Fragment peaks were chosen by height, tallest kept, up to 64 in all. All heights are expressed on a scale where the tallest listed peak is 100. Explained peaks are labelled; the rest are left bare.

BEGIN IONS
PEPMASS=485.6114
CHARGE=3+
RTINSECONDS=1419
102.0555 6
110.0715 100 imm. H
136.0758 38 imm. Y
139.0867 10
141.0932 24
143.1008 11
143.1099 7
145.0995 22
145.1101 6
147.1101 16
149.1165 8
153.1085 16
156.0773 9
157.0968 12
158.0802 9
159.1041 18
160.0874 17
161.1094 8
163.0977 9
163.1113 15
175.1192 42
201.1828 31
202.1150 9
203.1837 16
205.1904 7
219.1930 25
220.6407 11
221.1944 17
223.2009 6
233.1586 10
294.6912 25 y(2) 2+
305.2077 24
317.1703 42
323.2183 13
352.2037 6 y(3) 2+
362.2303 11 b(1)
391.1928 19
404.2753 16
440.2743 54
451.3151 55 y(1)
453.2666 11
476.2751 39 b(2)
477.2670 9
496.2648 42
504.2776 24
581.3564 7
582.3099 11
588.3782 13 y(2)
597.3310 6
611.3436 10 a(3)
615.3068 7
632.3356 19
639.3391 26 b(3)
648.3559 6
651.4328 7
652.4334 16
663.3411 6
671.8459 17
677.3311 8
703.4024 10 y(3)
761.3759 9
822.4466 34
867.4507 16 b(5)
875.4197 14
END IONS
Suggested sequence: [iTRAQ8plex]-GNYLDHK[iTRAQ8plex]
Estimated probability: 98%
PTMs: an iTRAQ 8-plex tag on the N-terminus and an iTRAQ 8-plex tag on K7 | Formula: C51[13C]14H103N17[15N]2O18 | Precursor error: -1.0 ppm | Bond coverage: 6 of 6 | Observed mass: 1453.812 Da | Order not shown by the fragments: none

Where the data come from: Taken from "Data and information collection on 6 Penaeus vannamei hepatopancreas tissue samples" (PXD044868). The sample was sourced from Penaeus vannamei. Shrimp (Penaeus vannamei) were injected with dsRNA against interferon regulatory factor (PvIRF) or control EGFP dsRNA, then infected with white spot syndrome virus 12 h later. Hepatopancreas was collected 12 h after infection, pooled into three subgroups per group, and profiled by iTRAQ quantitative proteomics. Sample details: material: hepatopancreas; treatment: white spot syndrome virus infection; time: 12 h post infection. Digest: trypsin. Instrument used: Q Exactive HF.